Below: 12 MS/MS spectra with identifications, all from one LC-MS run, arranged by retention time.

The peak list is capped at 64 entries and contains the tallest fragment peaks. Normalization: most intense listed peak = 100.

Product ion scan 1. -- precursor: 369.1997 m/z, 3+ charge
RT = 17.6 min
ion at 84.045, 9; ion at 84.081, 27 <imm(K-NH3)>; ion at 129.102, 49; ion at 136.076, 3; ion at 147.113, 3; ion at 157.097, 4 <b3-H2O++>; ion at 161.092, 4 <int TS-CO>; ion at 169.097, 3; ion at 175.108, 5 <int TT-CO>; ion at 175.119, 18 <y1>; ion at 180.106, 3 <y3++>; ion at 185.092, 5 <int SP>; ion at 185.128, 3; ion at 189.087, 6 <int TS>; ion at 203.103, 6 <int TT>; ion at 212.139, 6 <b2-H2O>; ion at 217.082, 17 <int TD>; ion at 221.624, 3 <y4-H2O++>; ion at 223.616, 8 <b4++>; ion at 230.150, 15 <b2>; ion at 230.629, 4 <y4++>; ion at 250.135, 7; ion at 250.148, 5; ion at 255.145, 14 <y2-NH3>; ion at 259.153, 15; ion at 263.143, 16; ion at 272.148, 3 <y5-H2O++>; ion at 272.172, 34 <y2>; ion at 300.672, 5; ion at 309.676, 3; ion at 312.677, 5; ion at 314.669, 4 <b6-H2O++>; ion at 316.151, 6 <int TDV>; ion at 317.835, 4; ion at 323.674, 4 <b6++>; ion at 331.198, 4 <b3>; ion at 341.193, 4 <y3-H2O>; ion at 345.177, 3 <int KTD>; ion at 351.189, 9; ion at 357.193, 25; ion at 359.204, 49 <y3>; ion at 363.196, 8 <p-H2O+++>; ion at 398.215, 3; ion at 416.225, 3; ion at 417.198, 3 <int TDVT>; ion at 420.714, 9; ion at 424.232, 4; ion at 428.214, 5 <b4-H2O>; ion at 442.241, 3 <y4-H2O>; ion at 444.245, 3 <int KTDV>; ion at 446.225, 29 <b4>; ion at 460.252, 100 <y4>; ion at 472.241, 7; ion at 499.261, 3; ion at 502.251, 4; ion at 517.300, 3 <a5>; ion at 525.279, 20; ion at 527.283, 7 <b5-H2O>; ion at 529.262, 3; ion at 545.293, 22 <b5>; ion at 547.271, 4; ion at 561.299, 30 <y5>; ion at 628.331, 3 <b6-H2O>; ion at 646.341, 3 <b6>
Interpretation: TKTDVTTSPR
Reliability: 0.98
Modified residues: none
Precursor mass error: -0.2 ppm
From protein: Hypoxia up-regulated protein 1 (Grp170, O46067)
Position in protein: 281-290
Order taken from the database: T1-K2

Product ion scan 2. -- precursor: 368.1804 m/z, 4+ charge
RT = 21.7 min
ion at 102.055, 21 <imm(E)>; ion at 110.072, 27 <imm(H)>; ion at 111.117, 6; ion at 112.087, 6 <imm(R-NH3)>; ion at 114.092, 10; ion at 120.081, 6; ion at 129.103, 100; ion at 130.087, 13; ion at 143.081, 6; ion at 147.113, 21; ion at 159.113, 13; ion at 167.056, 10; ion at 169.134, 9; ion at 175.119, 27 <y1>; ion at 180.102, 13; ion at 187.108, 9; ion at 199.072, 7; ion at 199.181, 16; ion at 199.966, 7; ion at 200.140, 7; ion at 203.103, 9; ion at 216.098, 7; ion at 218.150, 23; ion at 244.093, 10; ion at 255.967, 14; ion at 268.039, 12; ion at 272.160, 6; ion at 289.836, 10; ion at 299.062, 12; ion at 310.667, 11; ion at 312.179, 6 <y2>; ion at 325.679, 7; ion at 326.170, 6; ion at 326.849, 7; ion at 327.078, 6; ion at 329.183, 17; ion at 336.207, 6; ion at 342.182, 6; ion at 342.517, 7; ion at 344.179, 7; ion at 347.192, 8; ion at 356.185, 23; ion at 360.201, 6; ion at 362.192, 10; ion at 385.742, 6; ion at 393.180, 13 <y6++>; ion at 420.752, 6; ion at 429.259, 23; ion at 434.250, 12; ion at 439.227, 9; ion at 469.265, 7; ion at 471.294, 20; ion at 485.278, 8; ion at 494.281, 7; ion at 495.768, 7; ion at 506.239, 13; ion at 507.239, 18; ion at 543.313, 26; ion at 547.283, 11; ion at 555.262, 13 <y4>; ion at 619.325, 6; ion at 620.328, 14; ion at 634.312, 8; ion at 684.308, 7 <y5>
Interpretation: QAKDELTEENHR
Reliability: 0.90
Modified residues: none
Precursor mass error: +1.3 ppm
Order taken from the database: Q1-L6, E9-N10

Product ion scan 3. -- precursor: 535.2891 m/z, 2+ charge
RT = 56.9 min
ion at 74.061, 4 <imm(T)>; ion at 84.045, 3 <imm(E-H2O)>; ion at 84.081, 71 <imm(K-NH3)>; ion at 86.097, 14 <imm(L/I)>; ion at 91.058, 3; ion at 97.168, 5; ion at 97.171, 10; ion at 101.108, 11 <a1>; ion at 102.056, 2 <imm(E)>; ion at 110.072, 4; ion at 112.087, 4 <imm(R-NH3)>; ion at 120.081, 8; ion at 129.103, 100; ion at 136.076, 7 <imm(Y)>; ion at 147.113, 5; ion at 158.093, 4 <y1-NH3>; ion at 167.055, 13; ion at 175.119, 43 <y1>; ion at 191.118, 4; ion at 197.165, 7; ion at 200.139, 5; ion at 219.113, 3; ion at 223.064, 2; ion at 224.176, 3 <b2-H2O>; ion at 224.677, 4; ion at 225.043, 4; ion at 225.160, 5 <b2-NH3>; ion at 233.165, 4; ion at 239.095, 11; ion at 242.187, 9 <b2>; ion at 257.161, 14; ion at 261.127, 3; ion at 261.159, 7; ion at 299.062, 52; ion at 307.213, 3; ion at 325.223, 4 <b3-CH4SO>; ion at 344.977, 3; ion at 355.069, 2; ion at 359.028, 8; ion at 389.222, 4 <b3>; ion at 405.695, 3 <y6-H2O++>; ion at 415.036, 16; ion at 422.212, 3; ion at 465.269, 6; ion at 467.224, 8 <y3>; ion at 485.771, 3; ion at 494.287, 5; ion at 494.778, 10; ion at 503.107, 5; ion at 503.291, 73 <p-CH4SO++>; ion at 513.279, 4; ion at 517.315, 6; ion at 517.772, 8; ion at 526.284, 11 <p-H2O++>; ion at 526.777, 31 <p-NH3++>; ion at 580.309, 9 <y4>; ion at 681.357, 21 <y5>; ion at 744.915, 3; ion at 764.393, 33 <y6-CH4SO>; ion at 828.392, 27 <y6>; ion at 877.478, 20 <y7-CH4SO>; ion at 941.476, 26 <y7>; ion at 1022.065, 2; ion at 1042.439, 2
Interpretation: KLM[Oxidation]TLYER
Reliability: 0.99
Modified residues: oxidation on M3
Precursor mass error: -0.1 ppm
From protein: Acetyl-CoA carboxylase, isoform A (Acc, A1Z784)
Position in protein: 1056-1063
Order taken from the database: Y6-E7

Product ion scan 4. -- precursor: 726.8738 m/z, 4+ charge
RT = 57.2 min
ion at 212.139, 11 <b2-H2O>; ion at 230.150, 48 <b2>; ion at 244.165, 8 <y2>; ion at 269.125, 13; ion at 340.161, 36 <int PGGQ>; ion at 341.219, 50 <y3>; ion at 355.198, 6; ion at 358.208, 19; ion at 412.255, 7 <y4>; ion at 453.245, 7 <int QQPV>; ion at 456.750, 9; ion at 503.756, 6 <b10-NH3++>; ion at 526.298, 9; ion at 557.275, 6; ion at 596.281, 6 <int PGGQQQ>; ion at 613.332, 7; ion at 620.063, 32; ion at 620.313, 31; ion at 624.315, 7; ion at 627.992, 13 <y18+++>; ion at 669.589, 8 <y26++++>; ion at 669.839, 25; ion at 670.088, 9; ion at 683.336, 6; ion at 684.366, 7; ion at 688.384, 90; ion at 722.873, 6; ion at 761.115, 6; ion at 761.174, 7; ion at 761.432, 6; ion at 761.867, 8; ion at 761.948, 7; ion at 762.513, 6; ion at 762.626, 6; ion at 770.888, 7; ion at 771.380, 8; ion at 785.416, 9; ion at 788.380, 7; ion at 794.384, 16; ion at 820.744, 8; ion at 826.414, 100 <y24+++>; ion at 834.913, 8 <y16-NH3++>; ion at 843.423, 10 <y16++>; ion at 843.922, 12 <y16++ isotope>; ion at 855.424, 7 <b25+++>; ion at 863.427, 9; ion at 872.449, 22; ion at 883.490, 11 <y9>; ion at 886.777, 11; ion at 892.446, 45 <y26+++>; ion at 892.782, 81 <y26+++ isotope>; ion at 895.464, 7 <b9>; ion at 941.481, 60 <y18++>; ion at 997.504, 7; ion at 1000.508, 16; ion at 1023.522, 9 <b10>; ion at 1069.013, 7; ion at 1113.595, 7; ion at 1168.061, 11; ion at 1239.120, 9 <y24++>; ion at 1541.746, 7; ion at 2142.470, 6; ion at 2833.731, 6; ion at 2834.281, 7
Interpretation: TKPTPGGQQQPVQQHSNAHAAESIAPPK
Reliability: 0.90
Modified residues: none
Precursor mass error: +0.8 ppm
Order taken from the database: T1-K2, P3-T4, P5-Q9, P11-V12, Q13-H19, A20-I24, P27-K28

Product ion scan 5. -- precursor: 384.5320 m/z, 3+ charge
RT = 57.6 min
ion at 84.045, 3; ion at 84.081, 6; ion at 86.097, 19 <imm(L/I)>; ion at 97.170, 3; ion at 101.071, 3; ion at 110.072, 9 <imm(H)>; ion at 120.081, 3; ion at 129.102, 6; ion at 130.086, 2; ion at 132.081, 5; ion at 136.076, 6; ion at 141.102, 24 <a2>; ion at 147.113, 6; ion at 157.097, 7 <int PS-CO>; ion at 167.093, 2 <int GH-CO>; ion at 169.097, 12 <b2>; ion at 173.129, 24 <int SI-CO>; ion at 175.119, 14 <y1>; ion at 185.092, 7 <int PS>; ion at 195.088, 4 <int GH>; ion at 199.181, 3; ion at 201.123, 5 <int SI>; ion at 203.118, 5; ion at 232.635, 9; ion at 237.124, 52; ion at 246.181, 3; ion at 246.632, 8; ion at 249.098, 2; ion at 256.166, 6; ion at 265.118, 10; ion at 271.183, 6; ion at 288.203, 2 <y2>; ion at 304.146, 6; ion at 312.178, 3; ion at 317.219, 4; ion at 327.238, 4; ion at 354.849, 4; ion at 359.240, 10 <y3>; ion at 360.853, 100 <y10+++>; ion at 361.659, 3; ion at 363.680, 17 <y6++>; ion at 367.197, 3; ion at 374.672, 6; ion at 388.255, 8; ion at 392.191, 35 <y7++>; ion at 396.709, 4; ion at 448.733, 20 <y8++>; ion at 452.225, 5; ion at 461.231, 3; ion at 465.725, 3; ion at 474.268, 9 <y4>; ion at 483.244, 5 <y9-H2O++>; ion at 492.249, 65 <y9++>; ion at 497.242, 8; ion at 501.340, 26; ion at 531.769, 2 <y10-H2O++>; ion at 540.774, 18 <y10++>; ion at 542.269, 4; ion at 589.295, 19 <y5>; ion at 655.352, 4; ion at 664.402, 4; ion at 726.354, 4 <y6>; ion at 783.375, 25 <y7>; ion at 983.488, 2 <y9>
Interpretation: APSIGHDDALR
Reliability: 0.99
Modified residues: none
Precursor mass error: +0.9 ppm
From protein: FACT complex subunit spt16 (dre4, Q8IRG6)
Position in protein: 24-34
Order taken from the database: none
Looks chimeric with: TYIAAVK, 2+, precursor 383.23. Ions: 147.11 (y1) | 246.18 (y2) | 265.12 (b2) | 317.22 (y3) | 388.26 (y4) | 501.34 (y5) | 664.40 (y6)

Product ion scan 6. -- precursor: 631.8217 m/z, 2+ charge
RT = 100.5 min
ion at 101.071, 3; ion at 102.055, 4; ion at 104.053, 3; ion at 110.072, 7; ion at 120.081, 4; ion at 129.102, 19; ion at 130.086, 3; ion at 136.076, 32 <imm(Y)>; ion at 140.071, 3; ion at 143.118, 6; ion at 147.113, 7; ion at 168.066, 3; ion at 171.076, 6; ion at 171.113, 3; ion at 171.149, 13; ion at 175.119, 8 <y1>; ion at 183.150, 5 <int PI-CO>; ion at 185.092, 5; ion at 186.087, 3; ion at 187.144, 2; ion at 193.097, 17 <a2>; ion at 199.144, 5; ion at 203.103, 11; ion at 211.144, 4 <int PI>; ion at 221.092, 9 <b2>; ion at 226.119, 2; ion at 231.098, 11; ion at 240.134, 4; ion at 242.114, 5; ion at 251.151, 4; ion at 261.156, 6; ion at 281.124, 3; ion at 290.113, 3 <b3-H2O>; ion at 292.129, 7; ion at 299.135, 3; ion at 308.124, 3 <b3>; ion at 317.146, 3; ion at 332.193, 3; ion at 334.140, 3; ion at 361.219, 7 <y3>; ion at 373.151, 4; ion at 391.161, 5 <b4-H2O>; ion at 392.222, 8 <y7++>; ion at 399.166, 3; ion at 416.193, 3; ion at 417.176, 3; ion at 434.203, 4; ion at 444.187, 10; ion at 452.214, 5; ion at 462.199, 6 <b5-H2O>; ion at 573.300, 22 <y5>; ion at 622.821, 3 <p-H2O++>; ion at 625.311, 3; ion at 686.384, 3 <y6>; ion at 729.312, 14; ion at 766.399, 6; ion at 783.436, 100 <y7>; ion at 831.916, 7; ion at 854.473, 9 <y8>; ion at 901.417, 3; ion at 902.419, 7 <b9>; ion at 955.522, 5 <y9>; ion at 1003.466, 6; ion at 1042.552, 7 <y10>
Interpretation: GYSTAPIPDVSR
Reliability: 0.99
Modified residues: none
Precursor mass error: -1.1 ppm
From protein: Rabconnectin-3B, isoform A (Rbcn-3B, Q9W543)
Position in protein: 1483-1494
Order taken from the database: G1-Y2, P8-D9, V10-S11

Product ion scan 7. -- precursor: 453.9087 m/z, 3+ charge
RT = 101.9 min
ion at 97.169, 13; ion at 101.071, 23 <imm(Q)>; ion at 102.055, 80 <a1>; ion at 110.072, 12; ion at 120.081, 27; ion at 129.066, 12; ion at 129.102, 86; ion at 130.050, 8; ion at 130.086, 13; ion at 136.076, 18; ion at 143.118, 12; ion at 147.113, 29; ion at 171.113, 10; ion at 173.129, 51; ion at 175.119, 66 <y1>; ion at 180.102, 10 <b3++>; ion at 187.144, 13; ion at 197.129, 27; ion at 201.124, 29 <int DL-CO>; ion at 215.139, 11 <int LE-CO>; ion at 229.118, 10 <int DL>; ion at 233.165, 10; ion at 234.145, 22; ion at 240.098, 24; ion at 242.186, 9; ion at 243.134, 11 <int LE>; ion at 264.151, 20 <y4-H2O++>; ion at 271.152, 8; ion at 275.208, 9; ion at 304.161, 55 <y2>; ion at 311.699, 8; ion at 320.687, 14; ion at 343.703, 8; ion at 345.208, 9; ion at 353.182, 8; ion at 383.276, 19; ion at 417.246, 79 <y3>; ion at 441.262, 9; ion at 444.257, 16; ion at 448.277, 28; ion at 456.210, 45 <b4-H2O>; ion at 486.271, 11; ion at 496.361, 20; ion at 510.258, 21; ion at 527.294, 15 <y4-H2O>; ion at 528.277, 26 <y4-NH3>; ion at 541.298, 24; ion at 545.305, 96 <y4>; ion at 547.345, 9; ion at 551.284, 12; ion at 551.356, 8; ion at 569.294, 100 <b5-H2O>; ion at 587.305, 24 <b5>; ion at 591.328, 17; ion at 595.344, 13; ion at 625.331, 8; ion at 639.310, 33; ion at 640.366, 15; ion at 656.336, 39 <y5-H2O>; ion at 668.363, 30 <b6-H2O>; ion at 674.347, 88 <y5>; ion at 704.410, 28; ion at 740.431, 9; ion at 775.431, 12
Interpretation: ETKDLVEQLER
Reliability: 0.99
Modified residues: none
Precursor mass error: +0.1 ppm
From protein: Dynein heavy chain, cytoplasmic (Dhc64C, P37276)
Position in protein: 3418-3428
Order taken from the database: E1-K3, D4-L5
Looks chimeric with: RLLLEDAYIKK, 3+, precursor 454.61. Ions: 147.11 (y1) | 275.21 (y2) | 383.28 (b3) | 496.36 (b4) | 551.36 (y4) | 740.43 (b6)

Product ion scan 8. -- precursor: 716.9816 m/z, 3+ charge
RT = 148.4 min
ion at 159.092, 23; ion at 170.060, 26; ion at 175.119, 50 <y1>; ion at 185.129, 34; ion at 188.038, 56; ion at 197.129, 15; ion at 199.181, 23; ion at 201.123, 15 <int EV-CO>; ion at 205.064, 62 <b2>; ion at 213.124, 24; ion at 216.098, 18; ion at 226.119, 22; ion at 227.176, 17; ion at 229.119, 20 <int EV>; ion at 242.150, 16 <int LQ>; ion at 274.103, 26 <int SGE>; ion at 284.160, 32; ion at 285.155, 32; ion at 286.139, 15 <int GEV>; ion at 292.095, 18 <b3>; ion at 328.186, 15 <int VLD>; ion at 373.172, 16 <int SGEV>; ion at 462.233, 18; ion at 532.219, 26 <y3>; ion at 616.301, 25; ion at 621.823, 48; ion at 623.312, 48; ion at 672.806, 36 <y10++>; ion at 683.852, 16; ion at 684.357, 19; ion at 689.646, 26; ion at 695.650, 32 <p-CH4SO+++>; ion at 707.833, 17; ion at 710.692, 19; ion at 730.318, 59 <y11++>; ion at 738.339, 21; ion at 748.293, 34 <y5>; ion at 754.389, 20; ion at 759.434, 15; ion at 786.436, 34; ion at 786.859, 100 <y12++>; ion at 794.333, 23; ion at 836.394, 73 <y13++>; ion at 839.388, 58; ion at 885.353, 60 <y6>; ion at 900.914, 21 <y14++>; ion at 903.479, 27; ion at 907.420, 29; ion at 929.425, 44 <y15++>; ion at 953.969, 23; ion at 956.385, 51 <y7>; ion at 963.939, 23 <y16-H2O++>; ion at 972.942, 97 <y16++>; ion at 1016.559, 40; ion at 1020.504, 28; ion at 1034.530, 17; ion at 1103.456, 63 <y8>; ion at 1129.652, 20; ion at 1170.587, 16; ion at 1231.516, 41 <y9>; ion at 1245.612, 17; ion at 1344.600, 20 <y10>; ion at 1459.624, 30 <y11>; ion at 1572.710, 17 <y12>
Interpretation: GM[Oxidation]SGEVLDLQFAHTDC[Nethylmaleimide]ER
Reliability: 0.99
Modified residues: oxidation on M2 and N-ethylmaleimide on C16
Precursor mass error: -1.0 ppm
From protein: Enhancer of mRNA-decapping protein 4 homolog (Ge-1, Q9VKK1)
Position in protein: 185-202
Order taken from the database: G1-M2, T14-D15, C16-E17

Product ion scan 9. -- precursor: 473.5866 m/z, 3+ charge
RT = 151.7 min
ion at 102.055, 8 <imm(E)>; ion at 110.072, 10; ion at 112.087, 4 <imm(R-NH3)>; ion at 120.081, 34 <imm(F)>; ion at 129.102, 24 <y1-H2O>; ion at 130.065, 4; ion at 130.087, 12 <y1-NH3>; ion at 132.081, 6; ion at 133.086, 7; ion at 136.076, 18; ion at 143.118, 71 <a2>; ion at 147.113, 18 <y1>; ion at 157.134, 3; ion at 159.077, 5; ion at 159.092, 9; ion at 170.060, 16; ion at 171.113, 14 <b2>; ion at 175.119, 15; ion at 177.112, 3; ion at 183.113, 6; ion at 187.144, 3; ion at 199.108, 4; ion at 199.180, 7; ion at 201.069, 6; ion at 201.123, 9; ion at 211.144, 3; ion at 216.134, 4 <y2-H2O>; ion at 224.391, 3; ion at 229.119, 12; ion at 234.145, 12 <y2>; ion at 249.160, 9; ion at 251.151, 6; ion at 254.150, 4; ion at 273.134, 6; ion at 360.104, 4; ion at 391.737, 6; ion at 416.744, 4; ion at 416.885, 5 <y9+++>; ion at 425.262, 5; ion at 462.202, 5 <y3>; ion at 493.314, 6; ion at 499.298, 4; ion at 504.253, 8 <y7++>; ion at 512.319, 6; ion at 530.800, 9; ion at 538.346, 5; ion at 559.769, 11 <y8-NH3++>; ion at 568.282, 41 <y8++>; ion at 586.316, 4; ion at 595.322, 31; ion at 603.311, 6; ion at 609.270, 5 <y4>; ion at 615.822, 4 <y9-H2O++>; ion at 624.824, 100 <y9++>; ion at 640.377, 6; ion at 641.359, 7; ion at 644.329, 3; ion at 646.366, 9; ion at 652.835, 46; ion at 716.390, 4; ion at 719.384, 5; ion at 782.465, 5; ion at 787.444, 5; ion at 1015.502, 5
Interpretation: GLIQRLEFC[Nethylmaleimide]SK
Reliability: 0.99
Modified residues: N-ethylmaleimide on C9
Precursor mass error: -0.6 ppm
Order taken from the database: G1-L2, R5-E7

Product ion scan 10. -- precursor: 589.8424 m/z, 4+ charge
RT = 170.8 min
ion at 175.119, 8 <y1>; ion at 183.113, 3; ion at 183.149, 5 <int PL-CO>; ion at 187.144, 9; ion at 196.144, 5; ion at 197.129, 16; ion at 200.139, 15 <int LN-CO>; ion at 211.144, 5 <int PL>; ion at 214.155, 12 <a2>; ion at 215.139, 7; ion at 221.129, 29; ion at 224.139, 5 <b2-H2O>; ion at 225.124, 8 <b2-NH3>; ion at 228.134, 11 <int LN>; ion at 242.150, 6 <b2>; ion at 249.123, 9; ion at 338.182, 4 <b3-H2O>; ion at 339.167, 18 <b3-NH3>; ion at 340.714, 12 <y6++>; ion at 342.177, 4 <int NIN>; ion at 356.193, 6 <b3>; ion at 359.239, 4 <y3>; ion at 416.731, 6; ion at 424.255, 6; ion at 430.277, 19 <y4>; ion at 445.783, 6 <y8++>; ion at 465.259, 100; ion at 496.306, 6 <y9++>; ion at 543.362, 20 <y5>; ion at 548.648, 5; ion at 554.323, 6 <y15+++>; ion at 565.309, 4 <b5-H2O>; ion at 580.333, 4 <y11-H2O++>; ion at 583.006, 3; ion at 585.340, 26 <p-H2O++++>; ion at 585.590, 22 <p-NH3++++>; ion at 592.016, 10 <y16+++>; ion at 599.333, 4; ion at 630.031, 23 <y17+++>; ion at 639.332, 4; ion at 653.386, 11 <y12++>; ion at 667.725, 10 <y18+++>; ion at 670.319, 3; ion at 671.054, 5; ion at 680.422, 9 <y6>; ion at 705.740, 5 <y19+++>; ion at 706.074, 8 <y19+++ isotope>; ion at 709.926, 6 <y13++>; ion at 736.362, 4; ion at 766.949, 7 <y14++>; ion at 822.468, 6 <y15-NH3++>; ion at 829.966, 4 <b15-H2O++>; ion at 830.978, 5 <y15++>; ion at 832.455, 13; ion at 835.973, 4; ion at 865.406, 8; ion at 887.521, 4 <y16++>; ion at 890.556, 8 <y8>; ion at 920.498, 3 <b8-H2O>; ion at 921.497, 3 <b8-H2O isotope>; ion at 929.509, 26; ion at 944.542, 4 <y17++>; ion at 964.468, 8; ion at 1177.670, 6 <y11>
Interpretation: QLNINIQNIKGETPLHIAIAR
Reliability: 0.99
Modified residues: none
Precursor mass error: +0.8 ppm
Order taken from the database: Q1-L2, G11-E12, P14-L15, I19-A20

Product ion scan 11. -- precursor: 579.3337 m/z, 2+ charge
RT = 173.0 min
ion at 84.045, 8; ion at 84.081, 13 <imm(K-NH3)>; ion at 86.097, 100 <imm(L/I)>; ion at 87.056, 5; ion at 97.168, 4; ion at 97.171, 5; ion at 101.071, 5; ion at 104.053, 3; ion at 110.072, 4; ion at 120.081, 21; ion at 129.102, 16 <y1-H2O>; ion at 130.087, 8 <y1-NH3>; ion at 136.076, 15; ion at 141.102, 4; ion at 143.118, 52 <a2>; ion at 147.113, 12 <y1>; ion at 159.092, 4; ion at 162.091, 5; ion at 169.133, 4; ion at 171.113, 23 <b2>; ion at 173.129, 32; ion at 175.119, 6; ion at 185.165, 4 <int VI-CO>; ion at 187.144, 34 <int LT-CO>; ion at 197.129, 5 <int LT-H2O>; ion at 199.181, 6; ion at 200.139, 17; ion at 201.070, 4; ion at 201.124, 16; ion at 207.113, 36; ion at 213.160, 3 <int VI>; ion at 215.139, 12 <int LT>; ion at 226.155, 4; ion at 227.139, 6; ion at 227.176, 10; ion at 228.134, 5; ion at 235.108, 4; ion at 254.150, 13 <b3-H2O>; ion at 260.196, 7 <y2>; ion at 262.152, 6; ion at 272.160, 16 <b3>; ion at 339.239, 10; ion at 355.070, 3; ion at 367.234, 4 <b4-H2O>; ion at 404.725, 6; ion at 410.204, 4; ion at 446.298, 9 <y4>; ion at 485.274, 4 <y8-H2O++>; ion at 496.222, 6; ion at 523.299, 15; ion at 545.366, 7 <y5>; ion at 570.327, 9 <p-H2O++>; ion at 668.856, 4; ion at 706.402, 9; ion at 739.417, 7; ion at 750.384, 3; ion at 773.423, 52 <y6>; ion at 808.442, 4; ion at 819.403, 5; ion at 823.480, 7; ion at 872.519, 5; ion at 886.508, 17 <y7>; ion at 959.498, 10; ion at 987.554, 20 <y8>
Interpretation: GLTIC[Nethylmaleimide]VSVIK
Reliability: 0.99
Modified residues: N-ethylmaleimide on C5
Precursor mass error: +0.2 ppm
From protein: Kazachoc, isoform G (kcc, A0A0B4LGD3)
Position in protein: 683-692
Order taken from the database: G1-L2, S7-V8

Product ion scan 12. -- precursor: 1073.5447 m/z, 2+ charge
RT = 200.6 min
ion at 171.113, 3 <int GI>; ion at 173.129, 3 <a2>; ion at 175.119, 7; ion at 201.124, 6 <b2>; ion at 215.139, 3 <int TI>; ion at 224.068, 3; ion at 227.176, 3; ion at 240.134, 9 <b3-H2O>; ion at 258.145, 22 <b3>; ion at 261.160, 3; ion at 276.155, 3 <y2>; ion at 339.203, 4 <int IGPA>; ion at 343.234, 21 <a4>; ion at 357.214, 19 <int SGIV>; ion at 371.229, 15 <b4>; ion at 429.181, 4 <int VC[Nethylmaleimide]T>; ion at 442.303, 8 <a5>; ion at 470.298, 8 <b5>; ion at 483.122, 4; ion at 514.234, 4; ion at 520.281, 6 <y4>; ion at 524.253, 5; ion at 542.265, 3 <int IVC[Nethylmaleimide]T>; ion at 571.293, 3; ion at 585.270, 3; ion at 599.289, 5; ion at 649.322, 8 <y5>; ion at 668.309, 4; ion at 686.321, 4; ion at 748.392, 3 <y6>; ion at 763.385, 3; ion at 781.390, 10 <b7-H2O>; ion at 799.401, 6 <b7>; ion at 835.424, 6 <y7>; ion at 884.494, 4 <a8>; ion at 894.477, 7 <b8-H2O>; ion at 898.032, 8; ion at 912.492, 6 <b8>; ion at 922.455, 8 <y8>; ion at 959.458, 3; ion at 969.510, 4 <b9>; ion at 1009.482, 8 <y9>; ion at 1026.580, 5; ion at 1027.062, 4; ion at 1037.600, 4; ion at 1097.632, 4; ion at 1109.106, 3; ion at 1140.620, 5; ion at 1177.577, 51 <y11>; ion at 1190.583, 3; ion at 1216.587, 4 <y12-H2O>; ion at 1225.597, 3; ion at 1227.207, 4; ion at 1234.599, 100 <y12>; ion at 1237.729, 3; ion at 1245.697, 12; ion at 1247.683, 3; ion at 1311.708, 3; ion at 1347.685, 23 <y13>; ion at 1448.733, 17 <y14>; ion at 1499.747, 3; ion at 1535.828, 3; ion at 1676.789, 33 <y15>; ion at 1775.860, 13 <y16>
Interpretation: LSGIVC[Nethylmaleimide]TIGPASSSVEMLEK
Reliability: 0.99
Modified residues: N-ethylmaleimide on C6
Precursor mass error: +2.4 ppm
From protein: Pyruvate kinase (Pyk, O62619)
Position in protein: 47-66
Order taken from the database: L1-S2, P10-A11, M17-L18, E19-K20

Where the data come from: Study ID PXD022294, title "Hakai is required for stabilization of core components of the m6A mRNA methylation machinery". Material from Drosophila melanogaster was analysed. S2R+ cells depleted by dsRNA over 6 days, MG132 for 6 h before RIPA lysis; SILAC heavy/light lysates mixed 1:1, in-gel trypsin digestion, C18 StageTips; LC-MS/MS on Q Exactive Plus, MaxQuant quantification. Conditions of this sample: strain: S2R+; material: cells; genotype: control knockdown (lacZ dsRNA). Proteins were subjected to digestion with trypsin. Precursors were fragmented using HCD; instrument: Q Exactive Plus.